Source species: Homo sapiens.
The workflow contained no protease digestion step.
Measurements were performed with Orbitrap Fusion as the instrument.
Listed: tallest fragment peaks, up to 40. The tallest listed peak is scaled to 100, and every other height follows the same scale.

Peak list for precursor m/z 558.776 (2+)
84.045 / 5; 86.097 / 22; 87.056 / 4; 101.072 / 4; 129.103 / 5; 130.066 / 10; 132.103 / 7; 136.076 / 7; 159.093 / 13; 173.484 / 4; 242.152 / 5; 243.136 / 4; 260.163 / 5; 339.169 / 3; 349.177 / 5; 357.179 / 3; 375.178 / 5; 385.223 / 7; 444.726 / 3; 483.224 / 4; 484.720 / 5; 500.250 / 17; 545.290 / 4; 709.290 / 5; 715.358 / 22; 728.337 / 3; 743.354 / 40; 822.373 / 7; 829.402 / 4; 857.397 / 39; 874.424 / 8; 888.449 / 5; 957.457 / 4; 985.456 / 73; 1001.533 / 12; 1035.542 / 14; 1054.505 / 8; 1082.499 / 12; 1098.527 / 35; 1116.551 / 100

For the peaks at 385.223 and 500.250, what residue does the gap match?
The peaks are 115.027 apart, matching aspartate (D) with residue mass 115.027.

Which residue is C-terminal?
Leucine or isoleucine, i.e. L/I.

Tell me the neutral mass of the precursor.
1115.537 Da, calculated as (m/z − 1.00728) × 2.

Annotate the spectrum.
84.05 -> imm Q-NH3, 86.10 -> imm L/I, 87.06 -> imm N, 101.07 -> imm Q, 132.10 -> y1, 159.09 -> imm W, 242.15 -> y2-H2O, 243.14 -> y2-NH3, 260.16 -> y2, 357.18 -> y3-NH3, 385.22 -> b3, 483.22 -> b4-NH3, 484.72 -> b8-NH3^2, 500.25 -> b4, 715.36 -> a6, 743.35 -> b6, 829.40 -> a7, 857.40 -> b7, 957.46 -> a8, 985.46 -> b8, 1116.55 -> p

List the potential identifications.
RLDDGWNQI (prob. 0.99)

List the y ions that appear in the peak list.
y1 and y2.